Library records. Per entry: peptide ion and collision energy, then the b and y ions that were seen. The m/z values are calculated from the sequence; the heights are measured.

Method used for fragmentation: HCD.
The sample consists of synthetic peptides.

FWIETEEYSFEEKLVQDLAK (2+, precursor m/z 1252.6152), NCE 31
* (147.113 | 0.08) y1
* (218.150 | 0.15) y2
* (331.234 | 0.13) y3
* (334.155 | 1.00) b2
* (446.261 | 0.12) y4
* (447.239 | 0.23) b3
* (574.320 | 0.15) y5
* (576.282 | 0.08) b4
* (673.388 | 0.15) y6
* (785.412 | 0.05) y13 2+
* (786.472 | 0.16) y7
* (1029.499 | 0.09) y17 2+
* (1029.988 | 0.06) b16 2+
* (1043.609 | 0.13) y9
* (1086.041 | 0.19) y18 2+
* (1098.478 | 0.07) b8
* (1172.652 | 0.11) y10
* (1319.721 | 0.10) y11
* (1406.753 | 0.24) y12
* (1569.816 | 0.15) y13
* (1698.859 | 0.14) y14

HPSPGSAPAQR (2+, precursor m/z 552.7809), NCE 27
* (235.119 | 1.00) b2
* (322.151 | 0.10) b3
* (392.209 | 0.33) y8 2+
* (435.725 | 0.08) y9 2+
* (484.251 | 0.53) y10 2+
* (783.411 | 0.33) y8
* (870.443 | 0.70) y9
* (967.496 | 0.18) y10

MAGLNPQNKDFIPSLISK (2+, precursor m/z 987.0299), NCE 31
* (147.113 | 0.14) y1
* (203.085 | 0.13) b2
* (234.145 | 0.49) y2
* (260.106 | 0.38) b3
* (347.229 | 0.25) y3
* (373.190 | 0.10) b4
* (460.313 | 0.08) y4
* (487.233 | 0.18) b5
* (535.258 | 0.02) b10 2+
* (547.345 | 0.06) y5
* (584.286 | 0.03) b6
* (608.793 | 0.07) b11 2+
* (644.398 | 1.00) y6
* (665.335 | 0.03) b12 2+
* (712.345 | 0.06) b7
* (743.917 | 0.27) y13 2+
* (757.482 | 0.08) y7
* (800.938 | 0.09) y14 2+
* (826.388 | 0.09) b8
* (870.461 | 0.01) b16 2+
* (885.991 | 0.04) y16 2+
* (904.550 | 0.09) y8
* (921.510 | 0.03) y17 2+
* (954.483 | 0.02) b9
* (1019.577 | 0.11) y9
* (1069.510 | 0.07) b10
* (1147.672 | 0.06) y10
* (1216.578 | 0.17) b11
* (1261.715 | 0.08) y11
* (1329.662 | 0.33) b12
* (1389.774 | 0.02) y12
* (1426.715 | 0.02) b13
* (1486.826 | 0.26) y13
* (1513.747 | 0.02) b14
* (1600.869 | 0.05) y14
* (1626.831 | 0.03) b15

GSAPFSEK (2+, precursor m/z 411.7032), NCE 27
* (145.061 | 0.09) b2
* (147.113 | 0.15) y1
* (216.098 | 0.01) b3
* (276.155 | 0.01) y2
* (304.158 | 0.59) y5 2+
* (339.676 | 0.15) y6 2+
* (363.187 | 0.13) y3
* (510.256 | 0.14) y4
* (607.309 | 1.00) y5
* (678.346 | 0.27) y6

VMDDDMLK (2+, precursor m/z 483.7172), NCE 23
* (147.113 | 0.04) y1
* (231.116 | 0.19) b2
* (260.197 | 0.03) y2
* (346.143 | 0.02) b3
* (391.237 | 0.01) y3
* (434.183 | 0.06) y7 2+
* (461.170 | 0.01) b4
* (506.264 | 0.03) y4
* (576.197 | 0.01) b5
* (621.291 | 0.05) y5
* (736.318 | 1.00) y6
* (867.359 | 0.48) y7